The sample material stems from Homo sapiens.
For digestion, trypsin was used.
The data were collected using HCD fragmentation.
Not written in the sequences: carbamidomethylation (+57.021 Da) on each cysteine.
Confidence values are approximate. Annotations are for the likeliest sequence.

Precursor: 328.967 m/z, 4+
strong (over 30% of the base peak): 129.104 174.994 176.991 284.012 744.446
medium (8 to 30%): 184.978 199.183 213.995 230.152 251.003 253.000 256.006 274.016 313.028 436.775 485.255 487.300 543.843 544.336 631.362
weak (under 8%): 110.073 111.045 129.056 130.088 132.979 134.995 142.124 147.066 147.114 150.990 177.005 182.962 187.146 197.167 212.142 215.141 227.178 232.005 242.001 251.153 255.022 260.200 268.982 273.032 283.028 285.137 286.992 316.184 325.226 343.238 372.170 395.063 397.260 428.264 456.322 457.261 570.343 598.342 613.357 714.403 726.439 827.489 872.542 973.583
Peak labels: 110.073 [imm(H)], 129.104 [y1-H2O], 130.088 [y1-NH3], 147.114 [y1], 199.183 [a2], 227.178 [b2], 260.200 [y2], 316.184 [y5++], 325.226 [LTK-H2O internal], 343.238 [LTK internal], 372.170 [SFH internal], 397.260 [y3], 428.264 [y7-NH3++], 436.775 [y7++], 456.322 [LLTK internal], 485.255 [ISFH internal], 487.300 [y8++], 543.843 [y9++], 613.357 [y5-H2O], 631.362 [y5], 726.439 [y6-H2O], 744.446 [y6], 872.542 [y7], 973.583 [y8]
Potential peptides:
* LLLTKISFHLK, 99%
Theoretical neutral mass: 1311.8278 Da
Intensity explained: 34%
Protein's organism: Homo sapiens
Neutral mass: 1311.839 Da
Stretches of unproven order: S7-F8